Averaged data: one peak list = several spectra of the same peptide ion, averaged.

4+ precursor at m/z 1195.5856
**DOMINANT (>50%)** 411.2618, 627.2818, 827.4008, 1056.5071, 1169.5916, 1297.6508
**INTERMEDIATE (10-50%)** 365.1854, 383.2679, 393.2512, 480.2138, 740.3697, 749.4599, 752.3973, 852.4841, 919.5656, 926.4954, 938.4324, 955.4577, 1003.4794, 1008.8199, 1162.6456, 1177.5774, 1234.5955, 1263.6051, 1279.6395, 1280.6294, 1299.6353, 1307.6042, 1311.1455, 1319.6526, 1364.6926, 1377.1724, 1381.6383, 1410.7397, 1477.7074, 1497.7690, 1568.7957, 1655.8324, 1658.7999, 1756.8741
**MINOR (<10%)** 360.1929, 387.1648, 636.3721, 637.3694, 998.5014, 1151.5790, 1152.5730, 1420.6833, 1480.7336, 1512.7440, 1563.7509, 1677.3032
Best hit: SPLLPQLGLGADYTYSNGYRDANGINSNATSASLQLTQSIFDMSK [good]
Formula: C207H324N56O72S
Calculated monoisotopic mass: 4778.3134 Da
Cleavages seen: 20 of 44
Source protein: Outer membrane protein TolC (tolC, P02930)
Annotation:
| m/z | ion |
|---|---|
| 365.1854 | y3 |
| 383.2679 | a4 |
| 387.1648 | int(NSNA) |
| 393.2512 | b4-H2O |
| 411.2618 | b4 |
| 480.2138 | y4 |
| 627.2818 | y5 |
| 636.3721 | b6 |
| 740.3697 | y6 |
| 749.4599 | b7 |
| 827.4008 | y7 |
| 919.5656 | b9 |
| 938.4324 | y8-NH3 |
| 955.4577 | y8 |
| 1056.5071 | y9 |
| 1151.5790 | y10-H2O |
| 1152.5730 | y10-NH3 |
| 1162.6456 | b12 |
| 1169.5916 | y10 |
| 1279.6395 | y11-H2O |
| 1280.6294 | y11-NH3 |
| 1297.6508 | y11 |
| 1410.7397 | y12 |
| 1480.7336 | y13-NH3 |
| 1497.7690 | y13 |
| 1568.7957 | y14 |
| 1655.8324 | y15 |
| 1677.3032 | y31 2+ |
| 1756.8741 | y16 |

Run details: The sample material stems from Escherichia coli. Peptide fragmentation: HCD.